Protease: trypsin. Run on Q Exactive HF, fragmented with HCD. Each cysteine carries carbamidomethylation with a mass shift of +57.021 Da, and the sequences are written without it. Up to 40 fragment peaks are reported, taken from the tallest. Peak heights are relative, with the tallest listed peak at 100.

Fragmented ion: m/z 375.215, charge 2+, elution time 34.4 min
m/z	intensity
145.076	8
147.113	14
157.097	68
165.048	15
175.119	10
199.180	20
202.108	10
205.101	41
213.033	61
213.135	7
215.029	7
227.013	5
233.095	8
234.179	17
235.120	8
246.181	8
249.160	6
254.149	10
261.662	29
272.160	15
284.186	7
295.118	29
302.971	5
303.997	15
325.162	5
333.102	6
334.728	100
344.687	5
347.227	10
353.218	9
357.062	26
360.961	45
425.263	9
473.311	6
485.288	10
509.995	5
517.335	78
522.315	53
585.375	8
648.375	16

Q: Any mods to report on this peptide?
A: No, there is none to report.

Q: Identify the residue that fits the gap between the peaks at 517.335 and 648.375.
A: The gap is 131.040, which matches methionine (M), residue mass 131.040.

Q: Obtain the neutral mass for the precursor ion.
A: 748.415 Da, where the mass equals 2 times (m/z − 1.00728).

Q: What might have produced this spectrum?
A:
* TMGLTVK, 95%

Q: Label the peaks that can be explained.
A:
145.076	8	unknown
147.113	14	y1
157.097	68	unknown
165.048	15	unknown
175.119	10	unknown
199.180	20	unknown
202.108	10	unknown
205.101	41	a2
213.033	61	unknown
213.135	7	unknown
215.029	7	unknown
227.013	5	unknown
233.095	8	b2
234.179	17	unknown
235.120	8	unknown
246.181	8	y2
249.160	6	unknown
254.149	10	internal GLT-H2O
261.662	29	unknown
272.160	15	internal GLT
284.186	7	unknown
295.118	29	unknown
302.971	5	unknown
303.997	15	unknown
325.162	5	unknown
333.102	6	unknown
334.728	100	unknown
344.687	5	unknown
347.227	10	y3
353.218	9	unknown
357.062	26	unknown
360.961	45	unknown
425.263	9	unknown
473.311	6	unknown
485.288	10	unknown
509.995	5	unknown
517.335	78	y5
522.315	53	unknown
585.375	8	unknown
648.375	16	y6

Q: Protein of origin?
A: Regulator of G-protein signaling 9a isoform X1 (rgs9a, A0AC58IZN6), residues 372 to 378.